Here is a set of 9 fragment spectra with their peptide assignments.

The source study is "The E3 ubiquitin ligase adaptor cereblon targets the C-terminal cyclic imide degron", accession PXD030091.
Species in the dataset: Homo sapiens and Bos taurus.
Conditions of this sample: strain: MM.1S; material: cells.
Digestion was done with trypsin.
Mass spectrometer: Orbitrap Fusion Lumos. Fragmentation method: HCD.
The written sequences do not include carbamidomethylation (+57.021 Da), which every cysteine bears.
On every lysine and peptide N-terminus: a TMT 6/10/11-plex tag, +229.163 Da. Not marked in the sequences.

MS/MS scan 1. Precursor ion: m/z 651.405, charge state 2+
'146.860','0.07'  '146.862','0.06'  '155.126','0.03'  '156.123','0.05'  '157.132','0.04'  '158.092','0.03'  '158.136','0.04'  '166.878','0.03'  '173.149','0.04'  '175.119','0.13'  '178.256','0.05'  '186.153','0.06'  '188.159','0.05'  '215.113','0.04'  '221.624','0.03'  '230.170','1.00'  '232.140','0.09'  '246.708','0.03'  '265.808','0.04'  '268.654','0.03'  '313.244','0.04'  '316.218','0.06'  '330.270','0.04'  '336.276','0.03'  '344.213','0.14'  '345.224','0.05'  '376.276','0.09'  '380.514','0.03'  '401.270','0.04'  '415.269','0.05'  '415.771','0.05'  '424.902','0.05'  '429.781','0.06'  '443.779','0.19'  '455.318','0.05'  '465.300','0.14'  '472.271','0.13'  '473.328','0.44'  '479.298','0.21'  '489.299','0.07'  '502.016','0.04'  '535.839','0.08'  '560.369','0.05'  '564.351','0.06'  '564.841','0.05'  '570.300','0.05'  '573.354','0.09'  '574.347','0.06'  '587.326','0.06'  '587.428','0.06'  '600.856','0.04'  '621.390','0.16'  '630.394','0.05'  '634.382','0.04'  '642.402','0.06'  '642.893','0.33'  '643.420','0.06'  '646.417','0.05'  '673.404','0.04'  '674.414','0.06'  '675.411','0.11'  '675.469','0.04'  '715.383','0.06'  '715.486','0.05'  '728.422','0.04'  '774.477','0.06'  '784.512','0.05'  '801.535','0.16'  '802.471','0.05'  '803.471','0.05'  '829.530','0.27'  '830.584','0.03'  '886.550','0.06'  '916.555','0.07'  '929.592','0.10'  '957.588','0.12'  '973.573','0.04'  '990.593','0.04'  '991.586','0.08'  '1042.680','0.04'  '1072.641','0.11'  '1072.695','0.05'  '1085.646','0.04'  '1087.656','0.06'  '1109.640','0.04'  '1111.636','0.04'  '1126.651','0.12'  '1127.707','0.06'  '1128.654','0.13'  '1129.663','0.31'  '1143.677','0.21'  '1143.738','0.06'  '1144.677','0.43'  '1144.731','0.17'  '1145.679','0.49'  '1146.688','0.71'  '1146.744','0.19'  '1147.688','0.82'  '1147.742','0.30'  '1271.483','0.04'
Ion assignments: 175.119 (y1) | 232.140 (y2) | 345.224 (y3) | 587.326 (y6) | 715.383 (y7) | 587.428 (b1) | 715.486 (b2) | 829.530 (b3) | 886.550 (b4) | 443.779 (b4²⁺) | 957.588 (b5) | 479.298 (b5²⁺) | 535.839 (b6²⁺) | 564.351 (b7²⁺) | 158.092 (y1-NH3) | 215.113 (y2-NH3) | 570.300 (y6-NH3) | 801.535 (a3) | 929.592 (a5) | 642.402 (precursor-H2O²⁺) | 642.893 (precursor-NH3²⁺) | 230.170 (intact tag)
Best match: KQNGAIGR [99%]
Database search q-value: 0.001

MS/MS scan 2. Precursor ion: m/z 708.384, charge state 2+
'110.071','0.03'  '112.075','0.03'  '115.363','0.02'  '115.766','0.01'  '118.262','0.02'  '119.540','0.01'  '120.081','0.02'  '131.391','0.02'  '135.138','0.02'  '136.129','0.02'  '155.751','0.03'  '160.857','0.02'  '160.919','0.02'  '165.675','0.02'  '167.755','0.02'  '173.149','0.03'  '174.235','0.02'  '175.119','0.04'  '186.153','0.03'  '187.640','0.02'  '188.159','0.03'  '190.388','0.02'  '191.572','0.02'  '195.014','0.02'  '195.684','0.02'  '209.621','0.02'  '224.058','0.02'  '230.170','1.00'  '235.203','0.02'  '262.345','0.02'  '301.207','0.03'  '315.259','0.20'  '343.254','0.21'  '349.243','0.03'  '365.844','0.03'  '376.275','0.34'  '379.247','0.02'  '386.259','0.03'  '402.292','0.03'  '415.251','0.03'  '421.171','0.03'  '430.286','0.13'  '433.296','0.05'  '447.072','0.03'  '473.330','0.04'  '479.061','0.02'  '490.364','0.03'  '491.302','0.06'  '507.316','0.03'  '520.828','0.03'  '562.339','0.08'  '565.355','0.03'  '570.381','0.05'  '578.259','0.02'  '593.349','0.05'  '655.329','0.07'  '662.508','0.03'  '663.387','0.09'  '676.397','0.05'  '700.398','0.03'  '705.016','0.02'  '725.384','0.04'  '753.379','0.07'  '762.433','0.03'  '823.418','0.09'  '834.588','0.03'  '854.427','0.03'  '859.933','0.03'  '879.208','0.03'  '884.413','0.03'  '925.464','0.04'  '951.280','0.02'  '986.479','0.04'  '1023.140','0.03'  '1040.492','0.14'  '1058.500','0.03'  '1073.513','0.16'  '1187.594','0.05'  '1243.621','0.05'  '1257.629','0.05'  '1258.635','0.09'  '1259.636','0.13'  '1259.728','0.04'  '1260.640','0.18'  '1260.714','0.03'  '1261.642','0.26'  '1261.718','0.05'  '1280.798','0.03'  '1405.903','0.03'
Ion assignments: 376.275 (y1) | 491.302 (y2) | 562.339 (y3) | 663.387 (y4) | 823.418 (y5) | 986.479 (y6) | 1073.513 (y7) | 343.254 (b1) | 430.286 (b2) | 593.349 (b3) | 753.379 (b4) | 854.427 (b5) | 925.464 (b6) | 1040.492 (b7) | 315.259 (a1) | 402.292 (a2) | 565.355 (a3) | 725.384 (a4) | 230.170 (intact tag)
Best match: ISYCTADK [99%]
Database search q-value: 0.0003

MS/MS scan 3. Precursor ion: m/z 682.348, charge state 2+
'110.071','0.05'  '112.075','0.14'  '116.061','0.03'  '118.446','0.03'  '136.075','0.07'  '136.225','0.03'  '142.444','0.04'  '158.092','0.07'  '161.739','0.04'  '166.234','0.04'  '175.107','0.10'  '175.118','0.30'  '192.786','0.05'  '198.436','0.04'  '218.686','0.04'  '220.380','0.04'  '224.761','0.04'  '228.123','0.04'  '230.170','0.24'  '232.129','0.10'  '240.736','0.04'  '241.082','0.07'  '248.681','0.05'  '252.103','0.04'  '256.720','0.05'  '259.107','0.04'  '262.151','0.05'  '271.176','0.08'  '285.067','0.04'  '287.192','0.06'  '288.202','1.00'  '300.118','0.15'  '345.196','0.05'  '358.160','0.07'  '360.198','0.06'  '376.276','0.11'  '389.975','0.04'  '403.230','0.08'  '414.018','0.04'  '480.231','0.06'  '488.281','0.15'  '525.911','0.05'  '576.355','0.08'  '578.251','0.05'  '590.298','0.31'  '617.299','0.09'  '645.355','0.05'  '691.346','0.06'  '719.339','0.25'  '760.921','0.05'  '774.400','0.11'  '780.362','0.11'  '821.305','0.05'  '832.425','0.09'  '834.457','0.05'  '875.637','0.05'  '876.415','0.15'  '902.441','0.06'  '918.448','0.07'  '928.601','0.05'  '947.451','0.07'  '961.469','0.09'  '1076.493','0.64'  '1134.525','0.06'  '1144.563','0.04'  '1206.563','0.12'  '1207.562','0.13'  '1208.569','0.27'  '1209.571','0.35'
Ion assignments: 175.118 (y1) | 288.202 (y2) | 403.230 (y3) | 645.355 (y5) | 774.400 (y6) | 287.192 (b1) | 590.298 (b4) | 719.339 (b5) | 832.425 (b6) | 961.469 (b7) | 1076.493 (b8) | 158.092 (y1-NH3) | 271.176 (y2-NH3) | 691.346 (a5) | 358.160 (DEL internal) | 230.170 (intact tag)
Best match: GTSDELEDLR [99%]
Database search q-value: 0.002 | Taxon: Homo sapiens

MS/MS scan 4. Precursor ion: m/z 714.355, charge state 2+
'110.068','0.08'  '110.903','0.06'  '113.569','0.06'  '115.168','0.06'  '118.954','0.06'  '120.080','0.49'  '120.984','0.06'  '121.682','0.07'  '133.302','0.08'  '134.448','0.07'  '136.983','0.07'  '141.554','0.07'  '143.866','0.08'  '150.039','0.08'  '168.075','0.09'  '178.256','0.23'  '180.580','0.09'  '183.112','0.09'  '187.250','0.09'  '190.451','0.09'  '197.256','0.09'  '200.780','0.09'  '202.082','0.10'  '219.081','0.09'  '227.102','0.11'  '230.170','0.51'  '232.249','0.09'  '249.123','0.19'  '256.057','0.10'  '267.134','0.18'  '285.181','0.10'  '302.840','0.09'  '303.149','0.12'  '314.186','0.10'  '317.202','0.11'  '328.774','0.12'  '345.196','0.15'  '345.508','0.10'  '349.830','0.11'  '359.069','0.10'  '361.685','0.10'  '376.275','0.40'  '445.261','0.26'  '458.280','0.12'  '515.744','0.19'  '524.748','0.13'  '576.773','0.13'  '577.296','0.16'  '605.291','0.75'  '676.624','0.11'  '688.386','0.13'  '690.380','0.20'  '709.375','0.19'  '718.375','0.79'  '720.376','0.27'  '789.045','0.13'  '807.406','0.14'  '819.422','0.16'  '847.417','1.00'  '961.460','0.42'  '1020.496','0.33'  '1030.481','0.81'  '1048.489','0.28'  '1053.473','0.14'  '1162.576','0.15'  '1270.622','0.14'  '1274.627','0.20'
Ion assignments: 267.134 (y2) | 317.202 (b1) | 445.261 (b2) | 605.291 (b3) | 718.375 (b4) | 847.417 (b5) | 961.460 (b6) | 1048.489 (b7) | 249.123 (y2-H2O) | 1030.481 (b7-H2O) | 577.296 (a3) | 690.380 (a4) | 819.422 (a5) | 1020.496 (a7) | 202.082 (NS internal) | 120.080 (imm. F) | 230.170 (intact tag)
Best match: SQCLENSLFT [99%]
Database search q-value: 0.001 | Taxon: Homo sapiens

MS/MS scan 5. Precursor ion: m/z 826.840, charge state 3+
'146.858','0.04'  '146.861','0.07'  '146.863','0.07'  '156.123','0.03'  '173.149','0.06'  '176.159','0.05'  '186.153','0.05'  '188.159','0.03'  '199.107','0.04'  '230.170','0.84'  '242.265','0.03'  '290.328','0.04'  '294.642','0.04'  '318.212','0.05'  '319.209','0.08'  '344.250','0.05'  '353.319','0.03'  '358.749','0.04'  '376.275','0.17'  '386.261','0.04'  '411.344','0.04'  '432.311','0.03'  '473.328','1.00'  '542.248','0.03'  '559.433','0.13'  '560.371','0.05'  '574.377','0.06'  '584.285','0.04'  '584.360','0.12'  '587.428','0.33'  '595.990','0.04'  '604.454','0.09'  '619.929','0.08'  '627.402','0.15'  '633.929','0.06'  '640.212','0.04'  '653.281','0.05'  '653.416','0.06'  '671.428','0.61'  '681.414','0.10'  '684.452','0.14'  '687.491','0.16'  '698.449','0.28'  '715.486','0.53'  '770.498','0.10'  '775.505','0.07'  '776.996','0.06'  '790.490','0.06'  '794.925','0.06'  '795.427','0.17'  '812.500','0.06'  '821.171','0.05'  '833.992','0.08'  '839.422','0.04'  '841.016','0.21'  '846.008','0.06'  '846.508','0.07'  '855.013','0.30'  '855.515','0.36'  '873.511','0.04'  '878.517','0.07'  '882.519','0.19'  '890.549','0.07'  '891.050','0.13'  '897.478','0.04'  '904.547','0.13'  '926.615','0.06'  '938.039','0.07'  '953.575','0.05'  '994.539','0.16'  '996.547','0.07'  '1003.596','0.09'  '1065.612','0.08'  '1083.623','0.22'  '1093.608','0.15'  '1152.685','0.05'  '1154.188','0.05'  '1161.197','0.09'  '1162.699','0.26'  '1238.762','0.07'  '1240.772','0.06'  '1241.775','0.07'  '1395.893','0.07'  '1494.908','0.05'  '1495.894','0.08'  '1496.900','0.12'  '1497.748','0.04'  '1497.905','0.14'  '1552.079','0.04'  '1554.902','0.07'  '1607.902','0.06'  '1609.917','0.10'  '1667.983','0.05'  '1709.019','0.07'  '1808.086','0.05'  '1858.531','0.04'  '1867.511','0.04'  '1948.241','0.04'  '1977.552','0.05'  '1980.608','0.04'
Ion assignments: 376.275 (y1) | 473.328 (y2) | 574.377 (y3) | 671.428 (y4) | 770.498 (y5) | 1083.623 (y8) | 833.992 (y11²⁺) | 882.519 (y12²⁺) | 587.428 (b1) | 715.486 (b2) | 633.929 (b5²⁺) | 1395.893 (b6) | 698.449 (b6²⁺) | 790.490 (b8²⁺) | 1709.019 (b9) | 855.013 (b9²⁺) | 1808.086 (b10) | 904.547 (b10²⁺) | 1003.596 (b12²⁺) | 653.416 (y4-H2O) | 1065.612 (y8-H2O) | 873.511 (y12-H2O²⁺) | 938.039 (y13-NH3²⁺) | 846.008 (b9-H2O²⁺) | 846.508 (b9-NH3²⁺) | 559.433 (a1) | 687.491 (a2) | 821.171 (precursor-NH3³⁺) | 199.107 (PT internal) | 584.360 (PKE internal) | 681.414 (PPKE internal) | 897.478 (PKEPSE internal) | 230.170 (intact tag) | 855.515 (b9²⁺ iso1)
Best match: KQPPKEPSEVPTPK [99%]
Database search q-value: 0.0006 | Taxon: Bos taurus

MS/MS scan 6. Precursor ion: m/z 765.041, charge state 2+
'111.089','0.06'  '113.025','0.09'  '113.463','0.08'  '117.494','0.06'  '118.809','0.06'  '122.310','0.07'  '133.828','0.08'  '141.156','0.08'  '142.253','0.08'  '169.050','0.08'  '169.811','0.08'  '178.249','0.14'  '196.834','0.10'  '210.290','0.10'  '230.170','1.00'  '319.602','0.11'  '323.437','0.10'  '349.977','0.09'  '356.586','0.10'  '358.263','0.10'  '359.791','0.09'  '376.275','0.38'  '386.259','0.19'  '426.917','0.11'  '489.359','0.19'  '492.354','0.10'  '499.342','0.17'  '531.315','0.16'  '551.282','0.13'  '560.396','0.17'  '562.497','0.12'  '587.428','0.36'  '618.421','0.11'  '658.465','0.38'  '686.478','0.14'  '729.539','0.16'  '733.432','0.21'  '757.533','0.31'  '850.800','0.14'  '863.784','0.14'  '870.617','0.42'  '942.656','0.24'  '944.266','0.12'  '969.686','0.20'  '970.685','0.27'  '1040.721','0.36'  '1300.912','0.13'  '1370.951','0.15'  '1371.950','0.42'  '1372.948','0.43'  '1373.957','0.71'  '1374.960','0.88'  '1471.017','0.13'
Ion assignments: 376.275 (y1) | 489.359 (y2) | 560.396 (y3) | 942.656 (y7) | 587.428 (b1) | 658.465 (b2) | 757.533 (b3) | 870.617 (b4) | 969.686 (b5) | 1040.721 (b6) | 358.263 (y1-H2O) | 729.539 (a3) | 230.170 (intact tag)
Best match: KAVLVALK [99%]
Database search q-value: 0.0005 | Taxon: Homo sapiens

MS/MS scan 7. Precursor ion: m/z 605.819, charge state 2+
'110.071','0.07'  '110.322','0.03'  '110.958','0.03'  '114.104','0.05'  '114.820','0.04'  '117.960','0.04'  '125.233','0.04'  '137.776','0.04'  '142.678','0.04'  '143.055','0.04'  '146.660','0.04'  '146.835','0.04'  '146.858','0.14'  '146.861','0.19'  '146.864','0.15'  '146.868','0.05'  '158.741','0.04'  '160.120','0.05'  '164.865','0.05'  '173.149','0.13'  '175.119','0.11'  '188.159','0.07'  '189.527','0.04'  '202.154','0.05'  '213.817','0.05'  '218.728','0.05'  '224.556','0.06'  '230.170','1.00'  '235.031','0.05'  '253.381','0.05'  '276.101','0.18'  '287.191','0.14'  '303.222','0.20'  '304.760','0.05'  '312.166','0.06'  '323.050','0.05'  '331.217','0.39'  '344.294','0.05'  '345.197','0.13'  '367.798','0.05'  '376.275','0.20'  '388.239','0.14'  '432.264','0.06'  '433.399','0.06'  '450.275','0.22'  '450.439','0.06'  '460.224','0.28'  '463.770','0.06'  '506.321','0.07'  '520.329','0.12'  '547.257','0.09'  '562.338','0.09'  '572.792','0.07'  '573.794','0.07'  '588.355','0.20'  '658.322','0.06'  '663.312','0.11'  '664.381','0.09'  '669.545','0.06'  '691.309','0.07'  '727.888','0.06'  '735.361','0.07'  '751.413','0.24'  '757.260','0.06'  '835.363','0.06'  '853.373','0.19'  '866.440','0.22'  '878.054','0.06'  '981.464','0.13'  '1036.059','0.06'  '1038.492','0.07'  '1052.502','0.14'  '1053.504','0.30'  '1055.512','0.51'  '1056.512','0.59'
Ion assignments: 376.275 (y1) | 520.329 (y3) | 664.381 (y5) | 751.413 (y6) | 866.440 (y7) | 345.197 (b1) | 460.224 (b2) | 547.257 (b3) | 691.309 (b5) | 835.363 (b7) | 663.312 (a5) | 230.170 (intact tag)
Best match: DDSGSGSK [99%]
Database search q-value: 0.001

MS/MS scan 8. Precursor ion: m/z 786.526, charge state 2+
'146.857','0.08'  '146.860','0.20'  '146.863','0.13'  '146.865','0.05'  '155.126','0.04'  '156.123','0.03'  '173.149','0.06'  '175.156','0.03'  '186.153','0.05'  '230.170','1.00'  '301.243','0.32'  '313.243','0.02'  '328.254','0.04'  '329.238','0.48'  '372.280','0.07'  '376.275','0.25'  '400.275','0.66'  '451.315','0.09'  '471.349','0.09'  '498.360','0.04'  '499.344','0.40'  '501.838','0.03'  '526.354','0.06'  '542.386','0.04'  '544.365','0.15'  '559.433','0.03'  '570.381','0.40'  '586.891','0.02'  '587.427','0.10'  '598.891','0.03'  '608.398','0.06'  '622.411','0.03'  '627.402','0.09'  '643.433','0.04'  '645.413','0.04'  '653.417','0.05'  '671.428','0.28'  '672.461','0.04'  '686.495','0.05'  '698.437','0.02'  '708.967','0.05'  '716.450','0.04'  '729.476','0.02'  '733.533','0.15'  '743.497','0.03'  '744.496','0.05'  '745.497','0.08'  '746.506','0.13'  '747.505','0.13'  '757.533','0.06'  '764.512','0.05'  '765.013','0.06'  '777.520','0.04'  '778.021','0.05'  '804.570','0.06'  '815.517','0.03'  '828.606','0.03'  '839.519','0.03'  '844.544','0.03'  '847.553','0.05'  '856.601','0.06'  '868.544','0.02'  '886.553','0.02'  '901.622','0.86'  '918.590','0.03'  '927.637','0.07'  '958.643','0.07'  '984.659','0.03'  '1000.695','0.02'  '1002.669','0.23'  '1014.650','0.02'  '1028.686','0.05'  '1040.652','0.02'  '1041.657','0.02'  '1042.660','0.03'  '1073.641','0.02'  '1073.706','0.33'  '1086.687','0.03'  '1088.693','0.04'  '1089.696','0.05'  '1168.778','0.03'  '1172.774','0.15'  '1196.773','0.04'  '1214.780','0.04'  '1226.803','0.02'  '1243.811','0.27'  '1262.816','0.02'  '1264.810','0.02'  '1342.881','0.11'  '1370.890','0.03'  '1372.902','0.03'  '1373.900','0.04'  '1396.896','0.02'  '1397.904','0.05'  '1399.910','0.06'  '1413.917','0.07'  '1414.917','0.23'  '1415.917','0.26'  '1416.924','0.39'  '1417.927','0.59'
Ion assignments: 376.275 (y1) | 733.533 (y2) | 804.570 (y3) | 901.622 (y4) | 451.315 (y4²⁺) | 1002.669 (y5) | 501.838 (y5²⁺) | 1073.706 (y6) | 1172.774 (y7) | 586.891 (y7²⁺) | 1243.811 (y8) | 622.411 (y8²⁺) | 329.238 (b1) | 400.275 (b2) | 499.344 (b3) | 570.381 (b4) | 671.428 (b5) | 839.519 (b7) | 1196.773 (b8) | 598.891 (b8²⁺) | 984.659 (y5-H2O) | 653.417 (b5-H2O) | 301.243 (a1) | 372.280 (a2) | 471.349 (a3) | 542.386 (a4) | 643.433 (a5) | 1168.778 (a8) | 777.520 (precursor-H2O²⁺) | 526.354 (PAK internal) | 627.402 (TPAK internal) | 230.170 (intact tag) | 778.021 (precursor-H2O²⁺ iso1)
Best match: VAVATPAKK [99%]
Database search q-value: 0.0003

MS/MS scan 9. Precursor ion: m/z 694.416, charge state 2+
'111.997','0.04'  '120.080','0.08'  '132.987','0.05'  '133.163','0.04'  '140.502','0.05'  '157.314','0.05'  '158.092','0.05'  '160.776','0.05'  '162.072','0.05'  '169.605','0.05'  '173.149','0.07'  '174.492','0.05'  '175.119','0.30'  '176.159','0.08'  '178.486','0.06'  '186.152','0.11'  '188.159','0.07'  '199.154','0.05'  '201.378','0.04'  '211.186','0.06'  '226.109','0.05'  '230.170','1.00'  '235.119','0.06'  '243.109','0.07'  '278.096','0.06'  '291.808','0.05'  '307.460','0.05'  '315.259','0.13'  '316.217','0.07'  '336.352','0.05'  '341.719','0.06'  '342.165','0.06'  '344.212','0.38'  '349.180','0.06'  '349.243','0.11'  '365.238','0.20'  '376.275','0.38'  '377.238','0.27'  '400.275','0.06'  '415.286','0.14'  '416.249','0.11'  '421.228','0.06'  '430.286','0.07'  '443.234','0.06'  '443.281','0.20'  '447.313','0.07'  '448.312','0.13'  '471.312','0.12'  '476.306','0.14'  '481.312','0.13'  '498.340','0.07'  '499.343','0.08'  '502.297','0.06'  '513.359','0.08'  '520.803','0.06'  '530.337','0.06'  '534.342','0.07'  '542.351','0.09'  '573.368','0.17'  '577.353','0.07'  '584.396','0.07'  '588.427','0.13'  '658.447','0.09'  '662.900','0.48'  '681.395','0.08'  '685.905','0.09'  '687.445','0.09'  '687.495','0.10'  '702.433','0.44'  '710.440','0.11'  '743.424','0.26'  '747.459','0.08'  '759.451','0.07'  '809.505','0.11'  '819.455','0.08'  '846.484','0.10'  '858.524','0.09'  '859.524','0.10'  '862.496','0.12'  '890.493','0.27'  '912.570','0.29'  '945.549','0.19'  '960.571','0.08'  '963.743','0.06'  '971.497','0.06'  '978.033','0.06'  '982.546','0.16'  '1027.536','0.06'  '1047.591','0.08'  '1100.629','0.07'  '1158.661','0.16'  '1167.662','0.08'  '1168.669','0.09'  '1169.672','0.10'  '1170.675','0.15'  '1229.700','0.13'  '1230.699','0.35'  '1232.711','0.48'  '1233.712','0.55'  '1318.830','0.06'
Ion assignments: 175.119 (y1) | 498.340 (y4) | 702.433 (y6) | 759.451 (y7) | 846.484 (y8) | 945.549 (y9) | 344.212 (b1) | 443.281 (b2) | 542.351 (b3) | 743.424 (b6) | 890.493 (b7) | 1100.629 (b9) | 158.092 (y1-NH3) | 481.312 (y4-NH3) | 316.217 (a1) | 415.286 (a2) | 862.496 (a7) | 685.905 (precursor-NH3²⁺) | 120.080 (imm. F) | 230.170 (intact tag)
Best match: NVVSGGFPIIR [99%]
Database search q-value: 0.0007 | Taxon: Homo sapiens